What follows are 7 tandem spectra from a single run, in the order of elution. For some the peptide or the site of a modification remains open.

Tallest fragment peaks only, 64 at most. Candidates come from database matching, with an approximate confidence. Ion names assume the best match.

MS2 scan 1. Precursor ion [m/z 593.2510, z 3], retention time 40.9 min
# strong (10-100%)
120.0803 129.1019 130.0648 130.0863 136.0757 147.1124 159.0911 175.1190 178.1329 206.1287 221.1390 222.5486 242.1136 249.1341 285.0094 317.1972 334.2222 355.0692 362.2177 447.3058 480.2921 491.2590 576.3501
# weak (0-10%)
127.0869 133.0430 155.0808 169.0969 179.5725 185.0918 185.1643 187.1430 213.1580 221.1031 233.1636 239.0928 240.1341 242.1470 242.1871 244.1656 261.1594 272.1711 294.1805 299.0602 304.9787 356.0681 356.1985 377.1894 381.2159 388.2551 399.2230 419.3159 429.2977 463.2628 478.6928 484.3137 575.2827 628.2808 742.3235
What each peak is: 147.11 y_1 +K; 294.18 y_2 +F; 381.22 y_3 +S; 628.28 y_5 +SC(+57.02); 742.32 y_6 +N; 575.28 b_5; 129.10 y_1-H2O; 130.09 y_1-NH3; 240.13 b_2-H2O; 120.08 imm F; 133.04 imm C(cam); 136.08 imm Y; 159.09 imm W
Peptide candidates:
1) KEGPYWNC(+57.02)NSC(+57.02)SFK selected as M+1 (90%)
Monoisotopic mass: 1775.7396 Da
Cleavages seen: 6 of 13

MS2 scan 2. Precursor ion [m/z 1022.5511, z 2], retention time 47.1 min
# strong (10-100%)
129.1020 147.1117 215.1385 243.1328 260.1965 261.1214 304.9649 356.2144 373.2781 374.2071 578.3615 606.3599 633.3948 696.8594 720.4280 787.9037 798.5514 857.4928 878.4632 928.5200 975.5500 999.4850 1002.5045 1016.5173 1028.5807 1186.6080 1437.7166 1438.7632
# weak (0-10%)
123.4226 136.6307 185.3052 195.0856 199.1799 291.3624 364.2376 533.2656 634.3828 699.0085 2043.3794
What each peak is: 147.11 y_1 +K; 260.20 y_2 +L; 373.28 y_3 +I; 633.39 y_5 +PY; 720.43 y_6 +S; 857.49 y_7 +H; 928.52 y_8 +A; 787.90 y_14^2; 243.13 b_2 +IE; 356.21 b_3 +I; 606.36 b_5 +LH; 1016.52 b_9; 1186.61 b_11 +VA; 129.10 y_1-H2O; 696.86 b_13-H2O^2; 215.14 a_2; 578.36 a_5; 195.09 internal-HG; 261.12 internal-PY; 374.21 internal-PYI
Peptide candidates:
1) IEILHGSEHVAHSPYILK selected as M+1 (99%)
Monoisotopic mass: 2042.0949 Da
Cleavages seen: 12 of 17

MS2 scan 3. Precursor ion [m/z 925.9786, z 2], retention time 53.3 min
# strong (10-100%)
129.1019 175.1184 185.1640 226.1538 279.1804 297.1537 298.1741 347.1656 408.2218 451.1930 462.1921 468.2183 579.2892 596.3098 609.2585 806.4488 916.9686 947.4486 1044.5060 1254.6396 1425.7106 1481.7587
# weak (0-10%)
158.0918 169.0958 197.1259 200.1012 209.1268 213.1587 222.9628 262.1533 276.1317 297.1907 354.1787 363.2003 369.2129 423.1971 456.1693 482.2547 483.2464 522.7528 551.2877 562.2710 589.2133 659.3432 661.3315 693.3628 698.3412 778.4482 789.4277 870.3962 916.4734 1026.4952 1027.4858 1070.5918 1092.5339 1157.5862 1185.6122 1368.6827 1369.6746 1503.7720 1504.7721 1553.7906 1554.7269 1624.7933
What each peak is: 175.12 y_1 +R; 347.17 y_3 +GD; 462.19 y_4 +N(+0.98); 609.26 y_5 +F; 947.45 y_8 +PQI; 1044.51 y_9 +P; 522.75 y_9^2; 1157.59 y_10 +L; 1254.64 y_11 +P; 1368.68 y_12 +N; 1425.71 y_13 +G; 1624.79 y_15 +AQ; 226.15 b_2 +KP; 297.19 b_3 +A; 596.31 b_6 +QGN; 693.36 b_7 +P; 806.45 b_8 +L; 1503.77 b_14; 158.09 y_1-NH3; 1026.50 y_9-H2O; 1027.49 y_9-NH3; 209.13 b_2-NH3; 279.18 b_3-H2O; 408.22 b_4-NH3; 579.29 b_6-NH3; 789.43 b_8-NH3; 778.45 a_8; 916.47 precursor-H2O^2; 916.97 precursor-NH3^2; 169.10 internal-PA; 200.10 internal-AQ; 297.15 internal-PAQ; 468.22 internal-PAQGN; 1369.67 y_12 isotope; 1504.77 b_14 isotope
Peptide candidates:
1) KPAQGNPLPPQIFN(+0.98)GDR selected as M+1 (75%)
2) something else (25%)

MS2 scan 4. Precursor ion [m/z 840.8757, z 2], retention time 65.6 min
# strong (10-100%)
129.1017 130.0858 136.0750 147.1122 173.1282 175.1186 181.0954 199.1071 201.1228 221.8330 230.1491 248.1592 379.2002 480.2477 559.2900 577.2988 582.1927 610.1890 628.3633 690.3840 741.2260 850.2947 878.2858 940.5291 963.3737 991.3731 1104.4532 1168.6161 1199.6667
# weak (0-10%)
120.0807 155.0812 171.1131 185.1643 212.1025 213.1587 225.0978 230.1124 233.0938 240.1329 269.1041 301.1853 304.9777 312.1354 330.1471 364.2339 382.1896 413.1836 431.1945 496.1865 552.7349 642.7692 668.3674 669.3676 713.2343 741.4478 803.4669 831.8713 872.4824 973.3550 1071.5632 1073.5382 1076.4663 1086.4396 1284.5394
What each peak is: 147.11 y_1 +K; 248.16 y_2 +T; 379.20 y_3 +M; 480.25 y_4 +T; 577.30 y_5 +P; 690.38 y_6 +I; 803.47 y_7 +L; 940.53 y_8 +H; 1071.56 y_9 +M; 610.19 b_5; 741.23 b_6 +M; 878.29 b_7 +H; 991.37 b_8 +L; 496.19 b_8^2; 1104.45 b_9 +I; 552.73 b_9^2; 129.10 y_1-H2O; 130.09 y_1-NH3; 230.15 y_2-H2O; 559.29 y_5-H2O; 973.36 b_8-H2O; 1086.44 b_9-H2O; 1284.54 b_11-H2O; 642.77 b_11-H2O^2; 582.19 a_5; 713.23 a_6; 850.29 a_7; 963.37 a_8; 1076.47 a_9; 831.87 precursor-H2O^2; 171.11 internal-PT-CO; 181.10 internal-PT-H2O; 199.11 internal-PT; 233.09 internal-TM; 269.10 internal-HM; 312.14 internal-PTM-H2O; 330.15 internal-PTM; 364.23 internal-HLI; 382.19 internal-MHL; 431.19 internal-PTMT
Peptide candidates:
1) C(+39.99)VDDHMHLIPTMTK (70%)
2) something else (30%)

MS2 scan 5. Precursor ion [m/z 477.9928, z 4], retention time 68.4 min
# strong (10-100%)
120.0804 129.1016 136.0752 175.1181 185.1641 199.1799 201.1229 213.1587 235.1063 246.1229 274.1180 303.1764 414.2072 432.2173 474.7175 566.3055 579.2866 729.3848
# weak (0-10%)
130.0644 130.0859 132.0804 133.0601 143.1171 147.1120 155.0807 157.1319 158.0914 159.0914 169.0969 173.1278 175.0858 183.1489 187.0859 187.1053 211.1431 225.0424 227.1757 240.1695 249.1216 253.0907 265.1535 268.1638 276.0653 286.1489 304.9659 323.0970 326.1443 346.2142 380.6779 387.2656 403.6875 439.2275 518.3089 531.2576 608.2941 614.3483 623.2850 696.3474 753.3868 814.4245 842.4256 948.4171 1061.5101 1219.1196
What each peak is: 175.12 y_1 +R; 303.18 y_2 +Q; 432.22 y_3 +E; 579.29 y_4 +F; 326.14 b_3 +STH; 439.23 b_4 +I; 696.35 b_6 +WA; 474.72 b_8^2 +HD; 1061.51 b_9 +L; 531.26 b_9^2; 608.29 b_11^2 +PG; 158.09 y_1-NH3; 286.15 y_2-NH3; 414.21 y_3-H2O; 155.08 internal-PG; 183.15 internal-LP-CO; 211.14 internal-LP; 253.09 internal-HD; 268.16 internal-LPG; 120.08 imm F; 159.09 imm W
Peptide candidates:
1) STHIWAHDLPGLFEQR selected as M+2 (99%)
Monoisotopic mass: 1905.9486 Da
Cleavages seen: 10 of 15

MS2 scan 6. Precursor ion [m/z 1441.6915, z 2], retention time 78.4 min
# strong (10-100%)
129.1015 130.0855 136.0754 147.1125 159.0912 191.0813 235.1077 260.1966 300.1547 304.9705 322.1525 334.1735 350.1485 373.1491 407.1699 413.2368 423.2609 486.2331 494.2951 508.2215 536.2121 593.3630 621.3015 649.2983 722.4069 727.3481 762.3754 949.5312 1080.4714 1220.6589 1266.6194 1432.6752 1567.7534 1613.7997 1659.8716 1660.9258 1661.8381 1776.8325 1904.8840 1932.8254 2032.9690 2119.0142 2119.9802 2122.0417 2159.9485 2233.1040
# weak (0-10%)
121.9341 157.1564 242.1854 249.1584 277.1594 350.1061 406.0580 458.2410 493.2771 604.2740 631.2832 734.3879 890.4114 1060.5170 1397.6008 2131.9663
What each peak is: 147.11 y_1 +K; 260.20 y_2 +L; 423.26 y_3 +Y; 494.30 y_4 +A; 593.36 y_5 +V; 722.41 y_6 +E; 949.53 y_8 +NI; 1220.66 y_10 +RD; 1613.80 y_13 +N(+0.98)YD; 1776.83 y_14 +Y; 1904.88 y_15 +Q; 2032.97 y_16 +Q; 2119.98 y_17 +S; 1060.52 y_17^2; 2233.10 y_18 +I; 1266.62 y_21^2 +GEI; 350.15 b_2 +YW; 407.17 b_3 +G; 536.21 b_4 +E; 649.30 b_5 +I; 762.38 b_6 +I; 1932.83 b_15; 2159.95 b_17 +NI; 1080.47 b_17^2; 129.10 y_1-H2O; 130.09 y_1-NH3; 242.19 y_2-H2O; 631.28 b_5-H2O; 322.15 a_2; 621.30 a_5; 734.39 a_6; 2131.97 a_17; 1432.68 precursor-NH3^2; 235.11 internal-AY; 300.15 internal-GEI; 334.17 internal-VAY; 373.15 internal-WGE; 413.24 internal-GEII; 486.23 internal-WGEI; 136.08 imm Y; 159.09 imm W
Peptide candidates:
1) YWGEIISQQYN(+0.98)YDRDNIEVAYLK selected as M+1 (90%)
Monoisotopic mass: 2880.3606 Da
Cleavages seen: 17 of 22

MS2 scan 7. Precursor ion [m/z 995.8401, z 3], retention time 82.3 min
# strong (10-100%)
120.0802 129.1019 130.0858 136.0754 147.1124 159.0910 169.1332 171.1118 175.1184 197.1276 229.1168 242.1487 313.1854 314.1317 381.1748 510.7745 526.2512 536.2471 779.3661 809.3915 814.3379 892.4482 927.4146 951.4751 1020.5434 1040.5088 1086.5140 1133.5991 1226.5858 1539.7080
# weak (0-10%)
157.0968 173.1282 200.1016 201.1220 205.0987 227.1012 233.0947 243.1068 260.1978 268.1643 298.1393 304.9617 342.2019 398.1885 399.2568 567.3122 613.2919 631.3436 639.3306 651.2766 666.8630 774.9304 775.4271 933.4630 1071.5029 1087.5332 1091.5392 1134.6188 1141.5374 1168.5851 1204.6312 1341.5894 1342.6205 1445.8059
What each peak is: 175.12 y_1 +R; 536.25 y_4 +EMT; 651.28 y_5 +D; 814.34 y_6 +Y; 927.41 y_7 +I; 1040.51 y_8 +L; 1226.59 y_9 +W; 1539.71 y_12 +PTD; 1020.54 b_11; 510.77 b_11^2; 567.31 b_12^2 +I; 631.34 b_13^2 +Q; 666.86 b_14^2 +A; 1445.81 b_15 +L; 313.19 internal-AIQ; 314.13 internal-PTD; 381.17 internal-PPAN(+0.98); 613.29 internal-PTDWL; 136.08 imm Y; 159.09 imm W
Peptide candidates:
1) KIPPAN(+0.98)GQAAAIQALPTDWLIYDEMTR selected as M+1 (85%)
2) KIPPANGQ(+0.98)AAAIQALPTDWLIYDEMTR selected as M+1 (5%)
Monoisotopic mass: 2983.5113 Da
Cleavages seen: 12 of 26

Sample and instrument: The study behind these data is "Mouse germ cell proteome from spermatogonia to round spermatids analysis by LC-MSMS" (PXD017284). The sample was obtained from Mus musculus. Sample conditions: material: male germ cells; fraction: fraction 3. Enzyme used for proteolysis: trypsin. Fragment spectra were generated by HCD and measured on Q Exactive HF.